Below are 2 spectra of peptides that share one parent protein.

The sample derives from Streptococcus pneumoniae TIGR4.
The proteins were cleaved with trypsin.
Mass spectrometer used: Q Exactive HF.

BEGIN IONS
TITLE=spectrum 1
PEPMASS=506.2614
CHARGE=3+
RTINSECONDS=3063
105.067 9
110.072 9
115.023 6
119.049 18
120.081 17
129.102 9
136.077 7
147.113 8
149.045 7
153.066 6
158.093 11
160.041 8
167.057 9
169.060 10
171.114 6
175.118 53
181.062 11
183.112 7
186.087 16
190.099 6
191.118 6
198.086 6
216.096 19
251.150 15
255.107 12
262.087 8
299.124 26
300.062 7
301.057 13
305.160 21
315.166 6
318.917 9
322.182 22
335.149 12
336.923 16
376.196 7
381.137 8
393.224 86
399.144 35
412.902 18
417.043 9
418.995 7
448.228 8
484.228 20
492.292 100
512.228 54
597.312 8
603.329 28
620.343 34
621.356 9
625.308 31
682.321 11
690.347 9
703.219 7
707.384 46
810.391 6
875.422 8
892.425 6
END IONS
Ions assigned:
y1: 175.118
y2: 322.182
y3: 393.224
y4: 492.292
y5: 620.343
y6: 707.384
b2: 262.087
b3: 399.144
b4: 512.228
b5: 625.308
b7: 810.391
y1-NH3: 158.093
y2-NH3: 305.160
y3-NH3: 376.196
y5-NH3: 603.329
y6-NH3: 690.347
b2-CH4SO: 198.086
b3-H2O: 381.137
b4-CH4SO: 448.228
internal-IG: 171.114
internal-GQ: 186.087
internal-QS: 216.096
internal-HL: 251.150
internal-SQV: 315.166
immonium H: 110.072
immonium F: 120.081
First choice: NM[+15.9949]HLIGQSQVAFR
Assignment confidence: 0.99
Runners-up: none

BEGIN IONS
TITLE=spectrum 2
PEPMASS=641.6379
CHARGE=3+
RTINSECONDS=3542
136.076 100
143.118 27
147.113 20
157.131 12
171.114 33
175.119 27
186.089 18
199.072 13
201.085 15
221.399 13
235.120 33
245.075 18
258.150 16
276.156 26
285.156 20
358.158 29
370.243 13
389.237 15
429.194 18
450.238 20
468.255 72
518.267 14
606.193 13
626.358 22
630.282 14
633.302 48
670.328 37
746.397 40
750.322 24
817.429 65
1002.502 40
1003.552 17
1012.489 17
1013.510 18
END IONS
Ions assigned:
y1: 147.113
y2: 276.156
y3: 389.237
y5: 633.302
y6: 746.397
y7: 817.429
y9: 1002.502
b2: 171.114
b6: 630.282
y2-H2O: 258.150
a2: 143.118
internal-GQ: 186.089
internal-AE: 201.085
internal-DE: 245.075
internal-LDE: 358.158
internal-ALDE: 429.194
immonium Y: 136.076
First choice: VAENSEQYGQALDEIEK
Assignment confidence: 0.99
Runners-up: none

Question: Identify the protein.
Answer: Septation ring formation regulator EzrA (ezrA, Q97RK0).

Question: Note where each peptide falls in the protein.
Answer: NMHLIGQSQVAFR (59-71), VAENSEQYGQALDEIEK (160-176).

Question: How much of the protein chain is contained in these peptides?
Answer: A total of 30 of 575 residues (5%).